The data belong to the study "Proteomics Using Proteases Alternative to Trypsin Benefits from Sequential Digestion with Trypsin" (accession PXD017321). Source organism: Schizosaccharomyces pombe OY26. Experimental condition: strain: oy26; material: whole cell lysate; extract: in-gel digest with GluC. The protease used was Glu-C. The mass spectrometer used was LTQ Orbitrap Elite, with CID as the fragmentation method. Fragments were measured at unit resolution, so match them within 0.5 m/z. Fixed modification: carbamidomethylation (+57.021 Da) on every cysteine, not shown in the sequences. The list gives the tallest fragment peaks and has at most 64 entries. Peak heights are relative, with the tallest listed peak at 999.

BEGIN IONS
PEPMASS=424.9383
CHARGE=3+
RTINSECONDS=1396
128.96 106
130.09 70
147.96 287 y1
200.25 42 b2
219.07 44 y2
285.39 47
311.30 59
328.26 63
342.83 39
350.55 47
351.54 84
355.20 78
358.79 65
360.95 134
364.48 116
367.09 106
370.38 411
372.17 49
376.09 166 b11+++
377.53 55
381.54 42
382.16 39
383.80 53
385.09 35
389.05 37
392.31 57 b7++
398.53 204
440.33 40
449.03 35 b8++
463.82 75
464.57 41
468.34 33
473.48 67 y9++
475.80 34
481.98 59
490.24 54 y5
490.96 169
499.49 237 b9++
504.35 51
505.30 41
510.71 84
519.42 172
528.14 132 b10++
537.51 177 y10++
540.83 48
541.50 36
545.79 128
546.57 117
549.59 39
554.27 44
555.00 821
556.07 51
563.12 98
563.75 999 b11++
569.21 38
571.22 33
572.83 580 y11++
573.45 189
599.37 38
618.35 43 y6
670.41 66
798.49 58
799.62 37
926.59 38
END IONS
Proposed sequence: KAKKAKKLTGAE
Match confidence: 99%
PTMs: none
Chemical formula: C56H105N17O16
Monoisotopic mass: 1271.7925 Da
Precursor mass error: +0.4 ppm
Explained intensity: 39%
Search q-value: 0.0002
Precursor neutral mass: 1271.793 Da
Residues the ladder does not order: K4-K6